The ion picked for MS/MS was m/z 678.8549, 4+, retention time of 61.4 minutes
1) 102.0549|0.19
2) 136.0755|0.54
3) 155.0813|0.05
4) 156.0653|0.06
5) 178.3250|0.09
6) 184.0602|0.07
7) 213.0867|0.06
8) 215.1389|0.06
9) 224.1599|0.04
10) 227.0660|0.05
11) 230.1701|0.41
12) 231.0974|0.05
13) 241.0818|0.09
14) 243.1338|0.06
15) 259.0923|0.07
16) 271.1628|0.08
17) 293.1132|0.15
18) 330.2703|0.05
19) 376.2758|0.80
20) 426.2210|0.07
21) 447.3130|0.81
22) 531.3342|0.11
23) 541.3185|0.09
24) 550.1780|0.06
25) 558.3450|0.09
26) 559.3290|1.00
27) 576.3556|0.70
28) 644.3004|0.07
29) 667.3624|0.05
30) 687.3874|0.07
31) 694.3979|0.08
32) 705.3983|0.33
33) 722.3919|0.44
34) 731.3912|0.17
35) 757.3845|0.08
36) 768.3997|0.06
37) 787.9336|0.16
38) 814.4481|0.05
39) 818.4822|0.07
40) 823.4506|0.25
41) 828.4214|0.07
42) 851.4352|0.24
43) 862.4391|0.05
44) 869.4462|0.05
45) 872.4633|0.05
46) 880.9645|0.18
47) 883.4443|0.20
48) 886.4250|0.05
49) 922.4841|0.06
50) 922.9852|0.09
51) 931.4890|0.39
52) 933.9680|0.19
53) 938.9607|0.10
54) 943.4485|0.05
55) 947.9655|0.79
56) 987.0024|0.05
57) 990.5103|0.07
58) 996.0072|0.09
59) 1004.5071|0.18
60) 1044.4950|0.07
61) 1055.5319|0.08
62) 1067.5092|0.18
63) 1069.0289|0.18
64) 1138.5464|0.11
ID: (+229.16)-TK(+100.02)YETDAIQRTEELEEAK(+229.16) (probable)
Calculated monoisotopic mass: 2711.3907 Da
Precursor error: -0.1 ppm
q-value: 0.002
Neutral mass: 2711.390 Da
What each peak is: 102.0549 imm. E; 136.0755 imm. Y; 213.0867 int. ET-H2O; 215.1389 int. EL-CO; 224.1599 y2++; 230.1701 tag ion; 231.0974 int. ET; 241.0818 int. EE-H2O; 243.1338 int. EL; 259.0923 int. EE; 271.1628 b2-H2O++; 293.1132 int. YE; 376.2758 y1+; 426.2210 b4++; 447.3130 y2+; 531.3342 a2+; 541.3185 b2-H2O+; 558.3450 y3-H2O+; 559.3290 b2+; 576.3556 y3+; 667.3624 y9++; 687.3874 y4-H2O+; 694.3979 a3+; 705.3983 y4+; 722.3919 b3+; 731.3912 y10++; 768.3997 b10++; 787.9336 y11++; 814.4481 y12-H2O++; 818.4822 y5+; 823.4506 y12++; 851.4352 b4+; 880.9645 y13++; 883.4443 b12++; 922.4841 y14-H2O++; 922.9852 y14-H2O++ 13C; 931.4890 y14++; 938.9607 b13-H2O++; 947.9655 b13++; 987.0024 y15-H2O++; 996.0072 y15++; 1004.5071 b14++; 1067.5092 b6+; 1069.0289 b15++; 1138.5464 b7+

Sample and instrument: The analysed material came from Mus musculus. Sample details: strain: C57BL/6J; material: quadriceps muscle; extract: TiO2 phosphopeptide enrichment (acetyl-lysine flow-through); sex: male; mixed groups: young, aged, aged + Corylin, pooled reference. Proteolysis: trypsin. MS/MS acquired on Orbitrap Fusion Lumos.